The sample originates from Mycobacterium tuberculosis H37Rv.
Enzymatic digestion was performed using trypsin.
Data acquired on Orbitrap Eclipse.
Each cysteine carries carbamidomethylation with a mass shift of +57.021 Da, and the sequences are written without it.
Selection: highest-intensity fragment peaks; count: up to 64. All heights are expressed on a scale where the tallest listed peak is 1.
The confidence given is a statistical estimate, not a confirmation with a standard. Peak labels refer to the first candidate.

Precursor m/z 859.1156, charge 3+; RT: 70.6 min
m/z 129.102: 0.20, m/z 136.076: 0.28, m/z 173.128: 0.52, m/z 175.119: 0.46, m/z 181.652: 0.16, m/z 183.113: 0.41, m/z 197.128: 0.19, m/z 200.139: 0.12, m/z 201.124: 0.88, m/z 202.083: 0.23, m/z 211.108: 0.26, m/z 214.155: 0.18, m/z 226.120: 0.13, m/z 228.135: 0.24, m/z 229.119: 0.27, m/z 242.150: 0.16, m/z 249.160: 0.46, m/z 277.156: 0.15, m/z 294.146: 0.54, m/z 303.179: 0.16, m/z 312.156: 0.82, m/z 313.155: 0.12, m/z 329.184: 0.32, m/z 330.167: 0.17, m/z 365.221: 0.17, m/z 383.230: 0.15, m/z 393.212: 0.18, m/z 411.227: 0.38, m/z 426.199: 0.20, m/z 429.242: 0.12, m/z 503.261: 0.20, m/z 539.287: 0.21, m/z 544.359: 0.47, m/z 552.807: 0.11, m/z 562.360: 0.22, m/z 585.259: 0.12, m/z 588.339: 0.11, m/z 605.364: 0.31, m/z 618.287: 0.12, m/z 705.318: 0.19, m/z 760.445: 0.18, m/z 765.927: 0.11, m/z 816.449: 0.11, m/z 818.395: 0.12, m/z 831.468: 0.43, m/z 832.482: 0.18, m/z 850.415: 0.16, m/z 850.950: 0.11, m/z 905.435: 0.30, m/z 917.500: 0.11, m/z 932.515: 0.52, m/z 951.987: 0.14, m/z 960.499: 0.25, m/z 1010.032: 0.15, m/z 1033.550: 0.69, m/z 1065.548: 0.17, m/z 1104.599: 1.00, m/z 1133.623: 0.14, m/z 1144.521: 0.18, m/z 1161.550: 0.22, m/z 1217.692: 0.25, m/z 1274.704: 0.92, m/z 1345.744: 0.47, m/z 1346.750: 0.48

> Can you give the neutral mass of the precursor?
2574.325 Da, which is the difference m/z − 1.00728 multiplied by 3.

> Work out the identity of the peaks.
175.119: y1
200.139: y3-NH3²⁺
201.124: a2
202.083: SN internal
211.108: b2-H2O
228.135: VQ internal
229.119: b2
312.156: b3-H2O
330.167: b3
411.227: b4-H2O
429.242: b4
539.287: b5-H2O
544.359: y4
552.807: y10²⁺
760.445: y6
765.927: y15²⁺
816.449: y16²⁺
831.468: y7
850.950: y17-H2O²⁺
932.515: y8
951.987: y19-NH3²⁺
960.499: y19²⁺
1010.032: y20²⁺
1033.550: y9
1065.548: y21-NH3²⁺
1104.599: y10
1217.692: y11
1274.704: y12
1345.744: y13
1346.750: y13+i

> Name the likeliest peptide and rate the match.
EVTVQVSNSTGQAGLATTATDQLKR
Assignment confidence: 99%
Also possible: nothing close
Looks chimeric with: QISNLQQSISDAEQR, 2+, precursor 858.93. Ions: b2 242.150, y2 303.179, b3 329.184, y4 503.261, y5 618.287, y6 705.318, y8 905.435, y10 1161.550